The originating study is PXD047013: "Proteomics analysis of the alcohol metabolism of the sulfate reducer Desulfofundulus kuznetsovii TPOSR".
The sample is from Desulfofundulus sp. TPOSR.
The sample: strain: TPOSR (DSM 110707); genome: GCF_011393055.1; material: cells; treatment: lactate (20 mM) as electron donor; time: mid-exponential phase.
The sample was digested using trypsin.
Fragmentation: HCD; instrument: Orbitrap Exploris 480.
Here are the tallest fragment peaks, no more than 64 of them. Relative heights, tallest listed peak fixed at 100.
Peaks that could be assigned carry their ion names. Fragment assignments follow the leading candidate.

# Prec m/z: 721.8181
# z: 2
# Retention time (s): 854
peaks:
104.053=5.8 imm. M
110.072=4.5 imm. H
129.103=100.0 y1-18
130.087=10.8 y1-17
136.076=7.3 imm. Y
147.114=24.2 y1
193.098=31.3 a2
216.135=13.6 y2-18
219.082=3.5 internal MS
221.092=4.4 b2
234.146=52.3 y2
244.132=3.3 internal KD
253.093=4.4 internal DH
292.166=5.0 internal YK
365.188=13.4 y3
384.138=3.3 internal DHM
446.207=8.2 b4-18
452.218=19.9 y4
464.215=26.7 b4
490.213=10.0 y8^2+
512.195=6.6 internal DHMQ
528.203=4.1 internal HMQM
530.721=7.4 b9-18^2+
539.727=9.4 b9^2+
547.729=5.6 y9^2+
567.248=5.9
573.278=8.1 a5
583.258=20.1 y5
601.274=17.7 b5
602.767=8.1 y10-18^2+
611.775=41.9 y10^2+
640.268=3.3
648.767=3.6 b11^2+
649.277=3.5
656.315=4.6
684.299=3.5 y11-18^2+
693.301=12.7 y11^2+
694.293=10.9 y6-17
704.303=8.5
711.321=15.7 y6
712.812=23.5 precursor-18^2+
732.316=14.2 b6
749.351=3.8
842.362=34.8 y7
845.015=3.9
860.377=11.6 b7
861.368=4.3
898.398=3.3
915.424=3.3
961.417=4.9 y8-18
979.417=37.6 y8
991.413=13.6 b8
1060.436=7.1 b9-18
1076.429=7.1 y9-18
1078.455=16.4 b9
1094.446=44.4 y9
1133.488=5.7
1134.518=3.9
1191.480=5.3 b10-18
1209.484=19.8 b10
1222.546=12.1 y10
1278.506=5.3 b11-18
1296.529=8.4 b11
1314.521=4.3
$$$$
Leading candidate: GYKDHMQMSMSK
Estimated confidence: very strong
Theoretical neutral mass: 1441.6152 Da; Matched intensity: 93%; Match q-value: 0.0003; Termini: one end was not made by the enzyme; Order not fixed by the main ion series: none